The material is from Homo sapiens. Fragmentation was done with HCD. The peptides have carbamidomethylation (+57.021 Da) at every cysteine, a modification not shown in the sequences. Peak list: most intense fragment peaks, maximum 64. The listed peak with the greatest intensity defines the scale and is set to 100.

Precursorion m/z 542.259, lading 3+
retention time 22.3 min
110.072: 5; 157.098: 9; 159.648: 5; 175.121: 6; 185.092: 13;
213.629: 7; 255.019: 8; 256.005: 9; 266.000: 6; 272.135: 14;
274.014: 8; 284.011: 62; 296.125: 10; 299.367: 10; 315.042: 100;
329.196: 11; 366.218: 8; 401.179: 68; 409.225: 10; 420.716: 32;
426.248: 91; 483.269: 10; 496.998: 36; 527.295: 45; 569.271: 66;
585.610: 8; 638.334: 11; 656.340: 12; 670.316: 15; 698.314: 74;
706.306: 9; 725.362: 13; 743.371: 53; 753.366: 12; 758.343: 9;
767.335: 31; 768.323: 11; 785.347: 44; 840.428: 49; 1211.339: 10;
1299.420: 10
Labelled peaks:
175.121  y1 +R
329.196  y3 +GP
426.248  y4 +P
213.629  y4^2
527.295  y5 +T
656.340  y6 +E
743.371  y7 +S
840.428  y8 +P
420.716  y8^2
272.135  b2 +RD
401.179  b3 +E
569.271  b5 +PA
698.314  b6 +E
785.347  b7 +S
409.225  y4-NH3
638.334  y6-H2O
725.362  y7-H2O
767.335  b7-H2O
768.323  b7-NH3
670.316  a6
157.098  int SP-CO
185.092  int SP
Hits:
- RDEPAESPSETPGPR: 0.99
Elemental formula: C66H105N21O27 | Calculated mass: 1623.7489 Da | Bond coverage: 11 of 14 | Source protein: Opioid growth factor receptor (OGFR, Q9NZT2) | Protein's organism: Homo sapiens | Stretches of unproven order: R1-D2, P4-A5, G13-P14